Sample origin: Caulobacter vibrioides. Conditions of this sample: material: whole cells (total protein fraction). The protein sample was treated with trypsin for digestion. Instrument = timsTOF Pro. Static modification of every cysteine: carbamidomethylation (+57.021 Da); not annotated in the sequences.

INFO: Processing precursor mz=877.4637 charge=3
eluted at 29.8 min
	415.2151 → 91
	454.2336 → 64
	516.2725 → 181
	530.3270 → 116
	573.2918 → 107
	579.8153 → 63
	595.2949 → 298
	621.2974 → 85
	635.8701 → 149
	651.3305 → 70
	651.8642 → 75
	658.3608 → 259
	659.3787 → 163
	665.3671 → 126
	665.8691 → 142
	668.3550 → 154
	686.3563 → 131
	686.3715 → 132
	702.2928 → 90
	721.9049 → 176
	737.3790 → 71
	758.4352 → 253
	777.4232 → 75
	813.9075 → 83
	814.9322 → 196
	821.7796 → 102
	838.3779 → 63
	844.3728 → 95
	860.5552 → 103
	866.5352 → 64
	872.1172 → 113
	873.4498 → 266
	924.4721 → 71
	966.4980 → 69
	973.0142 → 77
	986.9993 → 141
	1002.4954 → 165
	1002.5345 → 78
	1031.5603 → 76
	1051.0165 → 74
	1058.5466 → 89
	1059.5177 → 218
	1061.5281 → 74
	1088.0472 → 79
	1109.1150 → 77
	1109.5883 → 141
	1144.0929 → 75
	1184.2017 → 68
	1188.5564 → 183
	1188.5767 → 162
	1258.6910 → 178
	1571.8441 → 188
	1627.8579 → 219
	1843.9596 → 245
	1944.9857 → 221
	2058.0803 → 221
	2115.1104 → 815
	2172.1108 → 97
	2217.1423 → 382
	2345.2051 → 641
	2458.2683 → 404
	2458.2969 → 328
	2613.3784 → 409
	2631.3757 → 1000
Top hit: TAIETGITELKTALEGEDVEAIQAK
Confidence in the match: 99%
PTMs: none
Molecular formula: C113H192N28O43
Calculated mass: 2629.3698 Da
Explained intensity: 50%
Bond coverage: 17 of 24
Order not fixed by the main ion series: T1-A2, E9-K11, E17-D18, I22-K25
Fragment ions: 415.2151 b4, 516.2725 b5, 530.3270 y5, 573.2918 b6, 651.3305 y12^2, 659.3787 y6, 665.3671 b13^2, 665.8691 b13^2 M+1, 668.3550 b7-H2O, 686.3715 b7, 721.9049 b14^2, 737.3790 y14^2, 758.4352 y7, 777.4232 b15-H2O^2, 814.9322 b16^2, 973.0142 y18^2, 1002.4954 y9, 1051.0165 b20^2, 1059.5177 y10, 1188.5767 y11, 1258.6910 b12, 1571.8441 b15, 1843.9596 y17, 1944.9857 y18, 2058.0803 y19, 2115.1104 y20, 2172.1108 b21, 2345.2051 y22, 2458.2969 y23